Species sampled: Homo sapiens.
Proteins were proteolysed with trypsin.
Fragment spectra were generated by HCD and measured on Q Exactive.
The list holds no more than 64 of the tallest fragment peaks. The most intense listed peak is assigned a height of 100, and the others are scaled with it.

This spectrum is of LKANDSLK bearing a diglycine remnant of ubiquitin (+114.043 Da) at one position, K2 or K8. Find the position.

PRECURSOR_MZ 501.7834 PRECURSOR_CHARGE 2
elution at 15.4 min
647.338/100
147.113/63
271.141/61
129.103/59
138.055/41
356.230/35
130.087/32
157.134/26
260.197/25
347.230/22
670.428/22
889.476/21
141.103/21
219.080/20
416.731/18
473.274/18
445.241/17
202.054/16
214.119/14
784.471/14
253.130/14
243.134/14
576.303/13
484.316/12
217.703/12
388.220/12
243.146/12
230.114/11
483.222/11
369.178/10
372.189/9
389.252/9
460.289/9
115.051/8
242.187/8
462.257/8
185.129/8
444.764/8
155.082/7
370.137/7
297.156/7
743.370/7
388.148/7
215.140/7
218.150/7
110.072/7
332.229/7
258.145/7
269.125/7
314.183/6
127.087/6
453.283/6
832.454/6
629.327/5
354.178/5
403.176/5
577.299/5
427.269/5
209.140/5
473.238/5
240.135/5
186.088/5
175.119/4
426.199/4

Answer: K2 (LK[+114.0429]ANDSLK). Checked against y_1 at 147.113, b_2 at 356.230 and y_6 at 647.338: K2 fits, no fit for K8.

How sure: 99%
Labelled peaks:
ion	m/z
y_1-H2O	129.103
y_1-NH3	130.087
y_1	147.113
y_2-H2O	242.187
y_2	260.197
y_3	347.230
b_2	356.230
b_6++	372.189
internal-ANDS	388.148
b_3	427.269
y_7++	445.241
y_4	462.257
y_5	576.303
y_6-H2O	629.327
y_6	647.338
b_6	743.370
y_7	889.476